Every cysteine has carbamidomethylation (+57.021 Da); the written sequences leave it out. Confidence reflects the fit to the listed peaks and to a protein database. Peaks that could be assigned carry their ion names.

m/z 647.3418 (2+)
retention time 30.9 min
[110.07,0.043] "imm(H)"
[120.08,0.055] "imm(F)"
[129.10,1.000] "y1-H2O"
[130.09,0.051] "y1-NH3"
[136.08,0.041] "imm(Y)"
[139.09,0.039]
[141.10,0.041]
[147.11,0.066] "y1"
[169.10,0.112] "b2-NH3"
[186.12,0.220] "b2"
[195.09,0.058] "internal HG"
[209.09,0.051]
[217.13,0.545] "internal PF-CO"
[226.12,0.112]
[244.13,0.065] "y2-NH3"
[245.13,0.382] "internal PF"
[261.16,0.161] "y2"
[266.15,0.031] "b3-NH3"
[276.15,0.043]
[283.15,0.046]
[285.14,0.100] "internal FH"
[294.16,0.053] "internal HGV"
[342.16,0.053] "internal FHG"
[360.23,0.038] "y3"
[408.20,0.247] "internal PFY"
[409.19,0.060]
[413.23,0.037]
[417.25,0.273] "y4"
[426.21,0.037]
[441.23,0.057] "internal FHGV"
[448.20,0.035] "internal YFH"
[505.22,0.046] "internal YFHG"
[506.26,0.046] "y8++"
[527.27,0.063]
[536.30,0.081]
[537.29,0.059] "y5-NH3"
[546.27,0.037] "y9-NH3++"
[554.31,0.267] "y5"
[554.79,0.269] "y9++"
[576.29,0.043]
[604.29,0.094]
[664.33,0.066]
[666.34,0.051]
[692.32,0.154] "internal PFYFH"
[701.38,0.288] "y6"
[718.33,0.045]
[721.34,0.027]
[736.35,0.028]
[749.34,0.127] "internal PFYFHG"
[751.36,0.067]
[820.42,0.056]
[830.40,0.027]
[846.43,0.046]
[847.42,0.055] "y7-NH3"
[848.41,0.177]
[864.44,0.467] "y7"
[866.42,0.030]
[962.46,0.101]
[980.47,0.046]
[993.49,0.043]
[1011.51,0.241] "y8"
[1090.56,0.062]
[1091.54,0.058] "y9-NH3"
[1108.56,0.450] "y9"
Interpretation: GKPFYFHGVNK
Confidence in the match: 99%
Chemical formula: C63H88N16O14; Calculated monoisotopic mass: 1292.6666 Da; Precursor error: +1.9 ppm; Protein: Beta-glucuronidase (GUSB, P08236); Location: 340-350; Organism: Homo sapiens

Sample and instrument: Sample species: Homo sapiens. Dissociation method: HCD.